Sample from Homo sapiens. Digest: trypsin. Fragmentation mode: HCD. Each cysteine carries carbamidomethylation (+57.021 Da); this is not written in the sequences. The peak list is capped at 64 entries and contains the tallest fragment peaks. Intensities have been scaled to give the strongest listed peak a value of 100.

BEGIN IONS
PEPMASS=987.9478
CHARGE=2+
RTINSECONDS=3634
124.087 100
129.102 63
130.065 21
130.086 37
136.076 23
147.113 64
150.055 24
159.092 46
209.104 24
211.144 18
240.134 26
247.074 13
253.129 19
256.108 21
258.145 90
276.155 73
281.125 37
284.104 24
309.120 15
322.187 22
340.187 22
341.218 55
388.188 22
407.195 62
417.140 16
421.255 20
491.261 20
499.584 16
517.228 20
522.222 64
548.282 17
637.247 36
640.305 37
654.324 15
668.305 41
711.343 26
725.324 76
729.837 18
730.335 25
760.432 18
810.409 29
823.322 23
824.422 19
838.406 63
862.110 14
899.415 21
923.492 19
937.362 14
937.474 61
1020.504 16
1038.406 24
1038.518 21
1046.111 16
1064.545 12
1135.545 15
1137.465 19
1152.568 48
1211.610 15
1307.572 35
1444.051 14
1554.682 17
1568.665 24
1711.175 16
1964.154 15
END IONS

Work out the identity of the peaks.
y1 +K 147.11, y2 +E 276.16, y3 +M 407.20, y4 +D 522.22, y5 +D 637.25, y6 +W 823.32, y7 +N 937.36, y8 +T 1038.41, b7 838.41, b8 +V 937.47, b9 +T 1038.52, b10 +N 1152.57, y1-H2O 129.10, y1-NH3 130.09, y2-H2O 258.15, b9-H2O 1020.50, b10-NH3 1135.55, a7 810.41, int(PIE) 340.19, int(WDD) 417.14, immonium Y 136.08, immonium W 159.09

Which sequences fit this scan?
[Acetyl]-YPIEHGVVTNWDDMEK
Certainty: high